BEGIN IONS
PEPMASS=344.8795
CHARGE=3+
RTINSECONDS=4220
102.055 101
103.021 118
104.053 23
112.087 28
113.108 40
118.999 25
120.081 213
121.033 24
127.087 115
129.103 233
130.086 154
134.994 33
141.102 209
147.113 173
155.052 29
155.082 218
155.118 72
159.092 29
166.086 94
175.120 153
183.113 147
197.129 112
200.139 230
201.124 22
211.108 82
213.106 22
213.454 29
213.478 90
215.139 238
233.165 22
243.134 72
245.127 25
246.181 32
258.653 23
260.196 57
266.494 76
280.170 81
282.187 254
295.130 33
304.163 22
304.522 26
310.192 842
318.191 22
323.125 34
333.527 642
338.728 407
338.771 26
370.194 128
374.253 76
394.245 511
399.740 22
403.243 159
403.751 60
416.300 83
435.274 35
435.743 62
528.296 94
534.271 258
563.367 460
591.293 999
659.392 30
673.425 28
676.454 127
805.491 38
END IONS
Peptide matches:
- NLEIFRLK (near certain)
PTMs: none
Chemical formula: C48H81N13O12
Precursor error: +3.8 ppm
Share of listed intensity explained: 37%
Bonds covered: 6 of 7
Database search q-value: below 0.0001
From protein: Ubiquitin carboxyl-terminal hydrolase 9X (Usp9x, P70398)
Protein's organism: Mus musculus
Observed mass: 1031.617 Da
Residues whose order the peaks leave open: N1-L2
Peak identities:
| m/z | ion |
|---|---|
| 102.06 | imm E |
| 112.09 | imm R-NH3 |
| 120.08 | imm F |
| 129.10 | y1-H2O |
| 130.09 | y1-NH3 |
| 147.11 | y1 |
| 200.14 | a2 |
| 211.11 | b2-NH3 |
| 260.20 | y2 |
| 282.19 | y4++ |
| 338.73 | y5++ |
| 394.25 | y6-H2O++ |
| 403.24 | y6++ |
| 416.30 | y3 |
| 563.37 | y4 |
| 676.45 | y5 |
| 805.49 | y6 |

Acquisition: Taxon: Mus musculus. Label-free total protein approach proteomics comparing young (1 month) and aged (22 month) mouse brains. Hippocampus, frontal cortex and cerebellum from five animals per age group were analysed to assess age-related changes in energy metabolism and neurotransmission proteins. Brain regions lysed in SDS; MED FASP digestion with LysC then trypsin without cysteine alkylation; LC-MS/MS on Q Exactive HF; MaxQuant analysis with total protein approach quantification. Sample conditions: strain: C57BL/10J; extract: SDS lysate, MED FASP LysC and trypsin digest. The proteins were cleaved with trypsin. The fragmentation method was HCD, and the measurements were made on Q Exactive HF.